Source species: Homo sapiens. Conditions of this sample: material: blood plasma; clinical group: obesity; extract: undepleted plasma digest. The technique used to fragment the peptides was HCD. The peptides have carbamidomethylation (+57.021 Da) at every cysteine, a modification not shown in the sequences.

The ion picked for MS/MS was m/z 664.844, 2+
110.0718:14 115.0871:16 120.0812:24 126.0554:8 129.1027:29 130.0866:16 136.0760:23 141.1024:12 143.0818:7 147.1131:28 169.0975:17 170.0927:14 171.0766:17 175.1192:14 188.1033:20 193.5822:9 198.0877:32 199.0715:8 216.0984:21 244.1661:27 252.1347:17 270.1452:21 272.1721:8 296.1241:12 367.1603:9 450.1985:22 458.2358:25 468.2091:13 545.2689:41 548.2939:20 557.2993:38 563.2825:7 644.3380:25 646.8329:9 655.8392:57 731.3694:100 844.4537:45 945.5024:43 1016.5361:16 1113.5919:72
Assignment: QSPATLSVSPGER
Confidence in the match: confident
Lower-ranked matches: none found
Modifications: none
Molecular formula: C55H93N17O21
Matched intensity: 71%
Cleavages seen: 9 of 12
Observed mass: 1327.673 Da
Order taken from the database: Q1-S2, P10-E12
Peak annotations:
y7	731.3694
y11	1113.5919
p-H2O++	655.8392
y8	844.4537
y9	945.5024
y5	545.2689
y11++	557.2993
b2-H2O	198.0877
y6	644.3380
y4	458.2358
b2	216.0984
internal PAT	270.1452
a2	188.1033
y11-H2O++	548.2939
internal PA	169.0975
internal PAT-H2O	252.1347
y10	1016.5361
y1	175.1192
b5-NH3	468.2091
internal PA-CO	141.1024
b3-NH3	296.1241
b4-NH3	367.1603
b2-NH3	199.0715